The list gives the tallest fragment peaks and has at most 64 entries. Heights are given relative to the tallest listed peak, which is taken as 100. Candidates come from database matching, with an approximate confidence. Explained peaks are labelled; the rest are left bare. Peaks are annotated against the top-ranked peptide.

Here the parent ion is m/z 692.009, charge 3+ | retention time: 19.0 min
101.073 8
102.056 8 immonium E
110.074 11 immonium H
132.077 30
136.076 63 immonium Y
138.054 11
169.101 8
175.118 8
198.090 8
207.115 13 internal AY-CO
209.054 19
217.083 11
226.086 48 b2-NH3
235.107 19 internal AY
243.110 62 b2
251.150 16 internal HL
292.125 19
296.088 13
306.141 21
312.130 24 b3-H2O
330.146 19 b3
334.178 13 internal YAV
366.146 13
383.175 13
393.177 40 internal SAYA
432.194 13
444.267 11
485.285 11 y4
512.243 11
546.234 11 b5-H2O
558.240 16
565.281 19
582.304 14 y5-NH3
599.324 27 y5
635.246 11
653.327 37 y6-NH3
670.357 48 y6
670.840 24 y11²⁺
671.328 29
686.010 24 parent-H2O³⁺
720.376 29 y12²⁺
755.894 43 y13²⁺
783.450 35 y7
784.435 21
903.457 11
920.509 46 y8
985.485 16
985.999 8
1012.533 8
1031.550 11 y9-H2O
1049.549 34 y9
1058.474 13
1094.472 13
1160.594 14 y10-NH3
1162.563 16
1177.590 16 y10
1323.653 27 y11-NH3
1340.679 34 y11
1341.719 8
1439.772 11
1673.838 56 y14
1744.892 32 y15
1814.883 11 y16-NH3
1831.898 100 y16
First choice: NQSAYAVYQEHLANRPVN
Confidence in the match: 99%
Mods: none; Molecular formula: C90H136N28O29; Theoretical neutral mass: 2073.0028 Da; Cleavages seen: 13 of 17; Stretches of unproven order: N1-Q2, R15-N18

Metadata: Conditions of this sample: organism: Physcomitrella patens. Enzymatic digestion was performed using trypsin. The data come from TripleTOF 5600.